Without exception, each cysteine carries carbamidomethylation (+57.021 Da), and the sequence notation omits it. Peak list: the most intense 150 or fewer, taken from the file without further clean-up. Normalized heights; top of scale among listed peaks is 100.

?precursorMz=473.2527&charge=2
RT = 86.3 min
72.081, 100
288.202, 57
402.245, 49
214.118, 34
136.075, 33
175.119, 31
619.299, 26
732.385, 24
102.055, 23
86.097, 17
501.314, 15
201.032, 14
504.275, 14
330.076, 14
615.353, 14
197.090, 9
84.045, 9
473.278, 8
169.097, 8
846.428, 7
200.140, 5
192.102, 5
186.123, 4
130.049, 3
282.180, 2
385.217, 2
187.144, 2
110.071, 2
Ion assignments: y1 = 175.119, y2 = 288.202, y4 = 504.275, y5 = 619.299, y6 = 732.385, y7 = 846.428, b2 = 214.118, y3-18 = 385.217, b2-17 = 197.090, a2 = 186.123, imm V = 72.081, imm L/I = 86.097
Sequence: VNIDTDLR
Probability: 99%
Molecular formula: C39H68N12O15
Matched intensity: 61%
Cleavages seen: 6 of 7
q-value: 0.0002
Species: Pseudomonas putida
Measured neutral mass: 944.491 Da
Order taken from the database: T5-D6

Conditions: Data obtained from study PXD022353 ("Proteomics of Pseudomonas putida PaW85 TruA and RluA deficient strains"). Origin (species): Pseudomonas putida KT2440. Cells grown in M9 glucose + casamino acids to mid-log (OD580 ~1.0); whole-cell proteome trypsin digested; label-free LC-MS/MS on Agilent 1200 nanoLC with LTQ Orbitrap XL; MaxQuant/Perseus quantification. The sample: strain: PaW85 (KT2440 isogenic); material: whole cells; genotype: wild type; medium: M9 glucose + casamino acids; time: mid-log phase. Proteins were subjected to digestion with trypsin. MS used: LTQ Orbitrap XL.